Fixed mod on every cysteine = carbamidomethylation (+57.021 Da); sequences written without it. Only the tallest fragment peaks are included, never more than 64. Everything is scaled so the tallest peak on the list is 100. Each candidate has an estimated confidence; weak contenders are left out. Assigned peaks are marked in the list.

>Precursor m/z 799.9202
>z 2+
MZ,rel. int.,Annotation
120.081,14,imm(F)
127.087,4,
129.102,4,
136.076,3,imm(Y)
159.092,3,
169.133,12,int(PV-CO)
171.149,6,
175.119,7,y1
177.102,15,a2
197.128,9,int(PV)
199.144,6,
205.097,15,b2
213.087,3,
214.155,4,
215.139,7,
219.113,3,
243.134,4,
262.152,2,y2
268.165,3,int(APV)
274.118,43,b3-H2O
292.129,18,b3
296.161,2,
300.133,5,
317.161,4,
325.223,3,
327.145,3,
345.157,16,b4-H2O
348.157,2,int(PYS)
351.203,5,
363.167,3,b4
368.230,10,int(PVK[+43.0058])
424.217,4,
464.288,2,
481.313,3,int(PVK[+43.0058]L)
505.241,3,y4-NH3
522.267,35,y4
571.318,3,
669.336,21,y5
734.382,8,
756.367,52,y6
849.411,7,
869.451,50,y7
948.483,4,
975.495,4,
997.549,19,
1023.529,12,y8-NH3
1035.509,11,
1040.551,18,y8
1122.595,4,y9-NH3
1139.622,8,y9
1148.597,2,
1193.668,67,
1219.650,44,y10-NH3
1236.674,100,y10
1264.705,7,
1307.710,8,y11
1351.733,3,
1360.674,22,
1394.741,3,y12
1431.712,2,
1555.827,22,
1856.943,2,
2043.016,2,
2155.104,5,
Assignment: GFSAPVK[+43.0058]LSFPYSR
ID confidence: 0.90
Runners-up: n/a
PTMs: carbamylation on K7 | Molecular formula: C75H111N19O20 | Calculated monoisotopic mass: 1597.8253 Da | Precursor mass error: +0.4 ppm | Backbone bonds with an ion: 11 of 13 | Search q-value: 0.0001 | Neutral mass: 1597.826 Da

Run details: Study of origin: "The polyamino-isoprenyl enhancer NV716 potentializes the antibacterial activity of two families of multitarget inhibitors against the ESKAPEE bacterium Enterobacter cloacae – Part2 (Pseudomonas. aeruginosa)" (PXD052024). Sample source (organism): Pseudomonas aeruginosa BWHPSA046. Target proteins of the cyclophostin/cyclipostin analog inhibitor probe CyC32yne were captured from a total lysate of Pseudomonas aeruginosa PAO1 by click-chemistry activity-based protein profiling. Probe-treated lysate was compared with a DMSO control lysate by label-free proteomics. Recorded for this sample: strain: PAO1; material: total cell lysate; extract: streptavidin enrichment of desthiobiotin-clicked proteins. Digest: trypsin. These spectra were measured on Q Exactive Plus. Charge deconvolution was applied to those fragments whose charge was readable.